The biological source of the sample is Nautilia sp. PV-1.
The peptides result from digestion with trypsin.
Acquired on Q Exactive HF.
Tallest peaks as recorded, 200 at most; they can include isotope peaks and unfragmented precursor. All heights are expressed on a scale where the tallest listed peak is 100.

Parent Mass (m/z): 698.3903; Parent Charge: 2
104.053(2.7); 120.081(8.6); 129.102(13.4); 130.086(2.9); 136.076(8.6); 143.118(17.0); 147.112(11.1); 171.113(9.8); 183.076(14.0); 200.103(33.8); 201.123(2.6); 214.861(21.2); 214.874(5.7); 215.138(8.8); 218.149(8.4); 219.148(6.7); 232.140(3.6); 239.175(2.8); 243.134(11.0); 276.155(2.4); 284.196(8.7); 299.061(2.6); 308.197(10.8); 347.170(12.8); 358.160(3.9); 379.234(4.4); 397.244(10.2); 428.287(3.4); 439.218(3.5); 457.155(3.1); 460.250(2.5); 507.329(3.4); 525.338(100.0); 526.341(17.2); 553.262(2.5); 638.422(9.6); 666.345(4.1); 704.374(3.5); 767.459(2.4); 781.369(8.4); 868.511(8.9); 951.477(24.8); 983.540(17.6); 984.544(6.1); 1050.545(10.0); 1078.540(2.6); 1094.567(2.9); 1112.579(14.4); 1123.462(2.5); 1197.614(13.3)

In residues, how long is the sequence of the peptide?
13 amino acid residues.

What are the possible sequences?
{"GIIEDTEIPPIAK": "near certain"}

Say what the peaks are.
* 147.112 = y1
* 218.149 = y2
* 428.287 = y4
* 525.338 = y5
* 638.422 = y6
* 767.459 = y7
* 868.511 = y8
* 983.540 = y9
* 1112.579 = y10
* 171.113 = b2
* 284.196 = b3
* 129.102 = y1-H2O
* 130.086 = y1-NH3
* 201.123 = y2-NH3
* 1094.567 = y10-H2O
* 143.118 = a2
* 215.138 = int(IE-CO)
* 243.134 = int(IE)
* 308.197 = int(IPP)
* 358.160 = int(IED)
* 379.234 = int(PPIA)
* 526.341 = y5 isotope
* 984.544 = y9 isotope

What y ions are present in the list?
y1, y2, y4, y5, y6, y7, y8, y9 and y10.

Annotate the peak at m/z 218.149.
The ion at m/z 218.149 is y2, corresponding to the last 2 residues (AK), charge 1+.

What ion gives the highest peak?
It is y5 at m/z 525.338: the last 5 residues (PPIAK), charge 1+.